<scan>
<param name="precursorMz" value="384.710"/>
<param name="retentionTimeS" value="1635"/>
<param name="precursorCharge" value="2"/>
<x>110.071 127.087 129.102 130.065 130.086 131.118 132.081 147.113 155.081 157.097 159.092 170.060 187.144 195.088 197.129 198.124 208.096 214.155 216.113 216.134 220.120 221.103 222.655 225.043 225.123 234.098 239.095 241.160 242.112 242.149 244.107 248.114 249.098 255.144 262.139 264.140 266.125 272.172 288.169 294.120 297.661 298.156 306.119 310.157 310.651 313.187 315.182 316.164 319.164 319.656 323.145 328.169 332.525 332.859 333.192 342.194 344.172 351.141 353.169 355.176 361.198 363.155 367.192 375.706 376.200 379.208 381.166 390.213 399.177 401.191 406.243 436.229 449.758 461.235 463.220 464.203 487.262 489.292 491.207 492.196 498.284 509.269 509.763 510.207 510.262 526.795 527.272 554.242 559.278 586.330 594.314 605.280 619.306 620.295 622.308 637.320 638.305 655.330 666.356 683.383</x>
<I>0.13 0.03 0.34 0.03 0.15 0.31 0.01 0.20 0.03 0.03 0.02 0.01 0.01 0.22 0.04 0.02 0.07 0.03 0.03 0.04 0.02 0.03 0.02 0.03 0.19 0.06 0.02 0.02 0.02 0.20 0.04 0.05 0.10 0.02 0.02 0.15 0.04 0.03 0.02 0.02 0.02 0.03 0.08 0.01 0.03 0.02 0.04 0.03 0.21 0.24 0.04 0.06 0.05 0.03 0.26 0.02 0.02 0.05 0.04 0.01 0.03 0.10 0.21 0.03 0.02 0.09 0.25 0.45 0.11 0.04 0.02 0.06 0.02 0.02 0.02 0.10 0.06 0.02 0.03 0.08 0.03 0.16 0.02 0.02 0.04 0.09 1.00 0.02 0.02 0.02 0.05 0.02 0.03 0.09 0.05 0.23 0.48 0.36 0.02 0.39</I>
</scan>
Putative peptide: IQHGWK, firm, 98%
PTMs: none
Chemical formula: C36H53N11O8
Calculated mass: 767.4079 Da
Explained intensity: 59%
Bond coverage: 5 of 5
Neutral mass: 767.405 Da
Ion assignments: y1 = 147.113, y2 = 333.192, y3 = 390.213, y4 = 527.272, y4++ = 264.140, y5 = 655.330, y5++ = 328.169, b2 = 242.149, b3 = 379.208, b4 = 436.229, b5 = 622.308, y1-H2O = 129.102, y1-NH3 = 130.086, y2-H2O = 315.182, y2-NH3 = 316.164, y5-NH3 = 638.305, y5-NH3++ = 319.656, b2-NH3 = 225.123, b3-H2O = 361.198, b5-NH3 = 605.280, a2 = 214.155, a5 = 594.314, precursor-H2O++ = 375.706, precursor-NH3++ = 376.200, int HG = 195.088, int GW-CO = 216.113, int GW = 244.107, int QH = 266.125, int QHG = 323.145, int HGW = 381.166, immonium H = 110.071, immonium W = 159.092

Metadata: Organism(s): Homo sapiens. Proteins were cut into peptides with trypsin. MS/MS fragmentation: HCD.